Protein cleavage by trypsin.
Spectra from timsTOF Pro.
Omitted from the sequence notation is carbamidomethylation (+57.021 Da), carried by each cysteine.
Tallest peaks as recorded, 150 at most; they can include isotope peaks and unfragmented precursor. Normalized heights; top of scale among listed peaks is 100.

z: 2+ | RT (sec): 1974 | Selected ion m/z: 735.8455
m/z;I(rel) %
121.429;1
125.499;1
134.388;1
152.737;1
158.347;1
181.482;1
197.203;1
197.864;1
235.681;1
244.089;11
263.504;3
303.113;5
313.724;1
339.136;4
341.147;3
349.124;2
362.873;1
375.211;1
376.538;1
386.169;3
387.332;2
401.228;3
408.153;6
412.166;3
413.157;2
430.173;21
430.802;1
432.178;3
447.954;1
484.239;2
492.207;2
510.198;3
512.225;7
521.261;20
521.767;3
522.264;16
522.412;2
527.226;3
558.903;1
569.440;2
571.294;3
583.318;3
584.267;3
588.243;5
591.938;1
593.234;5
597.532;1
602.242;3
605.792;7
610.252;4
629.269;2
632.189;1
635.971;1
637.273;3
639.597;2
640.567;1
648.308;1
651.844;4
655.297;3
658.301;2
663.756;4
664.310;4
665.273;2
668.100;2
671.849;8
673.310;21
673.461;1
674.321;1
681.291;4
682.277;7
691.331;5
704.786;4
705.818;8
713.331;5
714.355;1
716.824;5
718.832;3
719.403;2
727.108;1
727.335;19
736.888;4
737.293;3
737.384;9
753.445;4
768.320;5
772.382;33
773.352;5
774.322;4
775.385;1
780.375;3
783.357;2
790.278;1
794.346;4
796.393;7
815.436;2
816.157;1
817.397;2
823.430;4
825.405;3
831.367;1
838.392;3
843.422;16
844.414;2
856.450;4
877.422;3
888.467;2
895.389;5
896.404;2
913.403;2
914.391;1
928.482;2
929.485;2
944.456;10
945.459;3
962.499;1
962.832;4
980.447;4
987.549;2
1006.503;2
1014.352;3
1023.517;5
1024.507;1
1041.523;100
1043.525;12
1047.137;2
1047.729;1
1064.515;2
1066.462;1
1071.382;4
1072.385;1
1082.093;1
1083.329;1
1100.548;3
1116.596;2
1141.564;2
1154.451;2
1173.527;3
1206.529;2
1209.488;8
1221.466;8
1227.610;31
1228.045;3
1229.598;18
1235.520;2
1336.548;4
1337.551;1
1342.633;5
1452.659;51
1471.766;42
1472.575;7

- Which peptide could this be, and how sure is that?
  QDWPTAVDFYTK
Confidence: high, 99%

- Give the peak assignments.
  1041.523 = y9, 772.382 = y6, 1227.610 = y10, 430.173 = b3, 673.310 = y5, 521.261 = y9^2+, 727.335 = p-NH3^2+, 843.422 = y7, 244.089 = b2, 944.456 = y8, 605.792 = y10-NH3^2+, 682.277 = b6-NH3, 1023.517 = y9-H2O, 895.389 = b8-H2O, 1342.633 = y11, 610.252 = b5-H2O, 681.291 = b6-H2O, 527.226 = b4, 945.459 = y8 iso1, 825.405 = y7-H2O, 521.767 = y9^2+ iso1, 412.166 = b3-H2O, 655.297 = y5-H2O, 780.375 = b7-H2O, 510.198 = b4-NH3, 484.239 = internal PTAVD, 1206.529 = b10-NH3, 913.403 = b8, 1024.507 = y9-NH3

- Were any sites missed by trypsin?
  Missed cleavages: none.

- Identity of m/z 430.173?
  m/z 430.173 is assigned as b3, that is, the first 3 residues (QDW), charge 1+.

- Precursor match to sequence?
  theoretical_mz=735.8486; error=-4.2 ppm.